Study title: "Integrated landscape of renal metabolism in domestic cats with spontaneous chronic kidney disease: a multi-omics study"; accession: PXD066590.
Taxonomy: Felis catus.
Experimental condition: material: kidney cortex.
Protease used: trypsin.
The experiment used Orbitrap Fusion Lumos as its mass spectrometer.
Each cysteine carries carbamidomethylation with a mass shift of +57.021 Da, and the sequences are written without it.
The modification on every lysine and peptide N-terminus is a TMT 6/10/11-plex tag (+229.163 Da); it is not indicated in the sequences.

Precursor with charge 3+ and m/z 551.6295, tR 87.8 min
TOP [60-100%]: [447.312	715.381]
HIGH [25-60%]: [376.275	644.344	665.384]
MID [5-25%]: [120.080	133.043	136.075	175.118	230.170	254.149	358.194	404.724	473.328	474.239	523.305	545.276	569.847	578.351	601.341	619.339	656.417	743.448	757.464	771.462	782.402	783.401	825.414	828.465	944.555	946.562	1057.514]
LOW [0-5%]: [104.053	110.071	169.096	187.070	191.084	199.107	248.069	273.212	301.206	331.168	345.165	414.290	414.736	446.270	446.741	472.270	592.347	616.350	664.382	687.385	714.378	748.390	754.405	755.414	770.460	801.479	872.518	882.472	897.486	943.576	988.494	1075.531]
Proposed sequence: EDAVALCSMAK, 99%
Formula: C64[13C]8H123N15[15N]2O22S2; Monoisotopic mass: 1651.8679 Da; Error: -0.7 ppm; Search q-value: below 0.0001; Protein match: Acyl-CoA dehydrogenase family member 8 (ACAD8, A0ABI7XAX1); Location: 345-355; Taxon: Felis catus; Measured neutral mass: 1651.867 Da; Residues the ladder does not order: E1-D2
Fragment assignments: 715.38: b5; 447.31: y2; 644.34: b4; 376.28: y1; 665.38: y4; 230.17: whole tag; 828.47: b6; 578.35: y3; 545.28: b3; 825.41: y5; 133.04: Imm-C(cam); 474.24: b2; 1057.51: b8-H2O; 988.49: b7; 616.35: a4; 1075.53: b8; 104.05: Imm-M; 248.07: CS internal; 687.39: a5; 187.07: DA internal
Probably mixed in: AGNFYVPAEPK (3+, m/z 550.98): 472.27: b3; 473.33: y2; 619.34: b4; 770.46: y5; 782.40: b5